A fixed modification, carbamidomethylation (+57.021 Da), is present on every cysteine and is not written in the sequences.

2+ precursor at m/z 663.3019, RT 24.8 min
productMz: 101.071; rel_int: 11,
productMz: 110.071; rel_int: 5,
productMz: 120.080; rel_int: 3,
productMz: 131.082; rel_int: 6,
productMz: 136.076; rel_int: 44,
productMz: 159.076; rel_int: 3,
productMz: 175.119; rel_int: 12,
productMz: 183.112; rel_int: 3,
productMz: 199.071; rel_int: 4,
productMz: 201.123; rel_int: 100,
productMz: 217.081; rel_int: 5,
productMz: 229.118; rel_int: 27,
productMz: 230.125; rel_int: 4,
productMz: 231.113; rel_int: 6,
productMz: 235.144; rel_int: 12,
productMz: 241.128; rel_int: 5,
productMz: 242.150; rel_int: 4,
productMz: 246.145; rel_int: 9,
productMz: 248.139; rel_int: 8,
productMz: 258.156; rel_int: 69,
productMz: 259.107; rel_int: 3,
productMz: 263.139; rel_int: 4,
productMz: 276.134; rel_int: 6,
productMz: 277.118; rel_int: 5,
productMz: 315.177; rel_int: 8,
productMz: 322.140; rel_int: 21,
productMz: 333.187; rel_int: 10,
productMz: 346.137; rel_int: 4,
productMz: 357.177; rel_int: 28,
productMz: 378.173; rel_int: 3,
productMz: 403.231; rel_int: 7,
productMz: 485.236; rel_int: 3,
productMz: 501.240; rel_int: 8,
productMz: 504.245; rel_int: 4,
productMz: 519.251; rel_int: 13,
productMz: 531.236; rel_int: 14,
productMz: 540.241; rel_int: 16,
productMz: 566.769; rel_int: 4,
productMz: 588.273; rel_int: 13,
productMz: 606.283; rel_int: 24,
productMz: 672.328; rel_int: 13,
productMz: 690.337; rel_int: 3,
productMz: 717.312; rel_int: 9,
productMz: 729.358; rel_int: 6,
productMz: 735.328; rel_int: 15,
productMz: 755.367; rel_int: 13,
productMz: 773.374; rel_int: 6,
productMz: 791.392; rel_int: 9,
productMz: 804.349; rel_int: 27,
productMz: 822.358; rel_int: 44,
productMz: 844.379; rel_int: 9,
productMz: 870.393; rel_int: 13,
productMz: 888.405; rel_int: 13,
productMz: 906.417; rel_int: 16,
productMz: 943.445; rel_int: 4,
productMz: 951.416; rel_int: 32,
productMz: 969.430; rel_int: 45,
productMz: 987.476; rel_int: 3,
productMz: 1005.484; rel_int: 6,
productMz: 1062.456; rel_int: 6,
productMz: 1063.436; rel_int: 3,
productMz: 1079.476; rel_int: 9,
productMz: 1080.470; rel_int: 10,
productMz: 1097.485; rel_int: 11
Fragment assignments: 175.119 is y1, 333.187 is y3, 519.251 is y5, 606.283 is y6, 735.328 is y7, 822.358 is y8, 969.430 is y9, 1097.485 is y10, 229.118 is b2, 357.177 is b3, 504.245 is b4, 258.156 is y2-H2O, 315.177 is y3-H2O, 501.240 is y5-H2O, 588.273 is y6-H2O, 717.312 is y7-H2O, 804.349 is y8-H2O, 951.416 is y9-H2O, 1079.476 is y10-H2O, 540.241 is y10-H2O++, 201.123 is a2, 131.082 is internal GT-CO, 159.076 is internal GT, 199.071 is internal SE-H2O, 217.081 is internal SE, 242.150 is internal IQ, 248.139 is internal QF-CO, 276.134 is internal QF, 101.071 is imm Q, 120.080 is imm F
Interpretation: DIQFSESGEGTR
Confidence: 99%
Elemental formula: C54H84N16O23; Calculated mass: 1324.5895 Da; Mass error: -0.2 ppm; Measured neutral mass: 1324.589 Da

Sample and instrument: Fragmentation | HCD. Source: synthetic peptides.